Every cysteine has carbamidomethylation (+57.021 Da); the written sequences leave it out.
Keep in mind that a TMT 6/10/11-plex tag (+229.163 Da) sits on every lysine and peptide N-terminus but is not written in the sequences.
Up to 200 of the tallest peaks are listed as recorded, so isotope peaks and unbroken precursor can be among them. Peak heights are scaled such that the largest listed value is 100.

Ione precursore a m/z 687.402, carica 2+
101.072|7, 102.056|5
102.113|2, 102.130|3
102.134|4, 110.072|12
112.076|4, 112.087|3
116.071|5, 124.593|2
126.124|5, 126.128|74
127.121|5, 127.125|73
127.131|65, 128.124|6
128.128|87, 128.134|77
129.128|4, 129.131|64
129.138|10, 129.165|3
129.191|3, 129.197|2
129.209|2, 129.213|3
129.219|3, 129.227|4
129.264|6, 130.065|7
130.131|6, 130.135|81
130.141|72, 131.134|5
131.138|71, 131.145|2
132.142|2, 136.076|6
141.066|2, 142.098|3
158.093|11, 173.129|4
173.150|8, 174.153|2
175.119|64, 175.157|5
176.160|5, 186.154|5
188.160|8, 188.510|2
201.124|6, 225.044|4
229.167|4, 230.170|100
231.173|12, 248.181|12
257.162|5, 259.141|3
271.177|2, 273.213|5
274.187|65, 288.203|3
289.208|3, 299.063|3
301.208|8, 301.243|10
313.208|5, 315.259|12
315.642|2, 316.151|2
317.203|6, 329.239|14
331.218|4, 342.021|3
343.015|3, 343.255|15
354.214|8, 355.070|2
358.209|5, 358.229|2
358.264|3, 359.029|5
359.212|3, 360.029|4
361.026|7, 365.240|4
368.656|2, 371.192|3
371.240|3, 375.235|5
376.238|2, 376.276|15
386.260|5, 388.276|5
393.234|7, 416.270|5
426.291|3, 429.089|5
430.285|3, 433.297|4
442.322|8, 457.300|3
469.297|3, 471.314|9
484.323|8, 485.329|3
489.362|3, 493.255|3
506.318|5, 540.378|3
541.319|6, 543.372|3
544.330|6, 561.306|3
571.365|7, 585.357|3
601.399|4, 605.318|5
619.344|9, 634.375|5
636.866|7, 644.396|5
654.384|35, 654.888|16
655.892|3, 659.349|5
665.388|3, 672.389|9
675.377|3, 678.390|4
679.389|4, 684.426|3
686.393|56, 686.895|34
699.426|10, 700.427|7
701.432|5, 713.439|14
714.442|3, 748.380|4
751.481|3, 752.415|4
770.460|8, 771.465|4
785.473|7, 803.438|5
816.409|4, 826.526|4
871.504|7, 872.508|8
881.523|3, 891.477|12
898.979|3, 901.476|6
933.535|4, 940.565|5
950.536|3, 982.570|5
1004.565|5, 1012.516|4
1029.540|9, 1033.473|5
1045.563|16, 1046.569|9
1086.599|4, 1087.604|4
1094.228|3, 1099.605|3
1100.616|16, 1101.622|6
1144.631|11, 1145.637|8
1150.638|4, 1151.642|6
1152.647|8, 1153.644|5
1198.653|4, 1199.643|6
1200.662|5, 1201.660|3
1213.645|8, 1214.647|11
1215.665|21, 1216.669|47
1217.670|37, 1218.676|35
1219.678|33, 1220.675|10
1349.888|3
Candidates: {"VLEQATQSLR": "near certain, 99%"}
Modified residues: only the fixed ones; Calculated mass: 1372.7877 Da; Share of listed intensity explained: 50%; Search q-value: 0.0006
Marked peaks:
| m/z | ion |
|---|---|
| 230.17 | tag ion |
| 128.13 | tag reporter |
| 130.14 | tag reporter |
| 128.13 | tag reporter |
| 126.13 | tag reporter |
| 127.13 | tag reporter |
| 130.14 | tag reporter |
| 131.14 | tag reporter |
| 127.13 | tag reporter |
| 175.12 | y1 |
| 129.13 | tag reporter |
| 1045.56 | y9 |
| 329.24 | b1 |
| 231.17 | tag ion M+1 |
| 158.09 | y1-17 |
| 129.14 | tag reporter |
| 301.24 | a1 |
| 699.43 | b4 |
| 1046.57 | y9 M+1 |
| 770.46 | b5 |
| 442.32 | b2 |
| 871.50 | b6 |
| 101.07 | imm(Q) |
| 571.37 | b3 |
| 700.43 | b4 M+1 |
| 128.12 | tag reporter |
| 130.13 | tag reporter |
| 375.24 | y3 |
| 803.44 | y7 |
| 131.13 | tag reporter |
| 126.12 | tag reporter |
| 127.12 | tag reporter |
| 701.43 | b4 M+2 |
| 358.21 | y3-17 |
| 102.06 | imm(E) |
| 129.13 | tag reporter |
| 1087.60 | b8 M+1 |
| 771.47 | b5 M+1 |
| 678.39 | parent-18(2+) |
| 1086.60 | b8 |
| 288.20 | y2 |
| 675.38 | y6 |
| 112.09 | imm(R-17) |
| 543.37 | a3 |
| 376.24 | y3 M+1 |
| 132.14 | tag reporter M+1 |
| 271.18 | y2-17 |
| 131.15 | tag reporter |

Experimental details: The sample was obtained from Rattus norvegicus. Experimental condition: strain: INS-1E; material: cell lysate; medium: Krebs-Ringer bicarbonate HEPES buffer; multiplexed conditions: high glucose 16.7 mM and low glucose 2.5 mM at 5, 30 and 60 min. Proteins were subjected to digestion with trypsin. The mass spectrometer used for acquisition was LTQ Orbitrap Elite.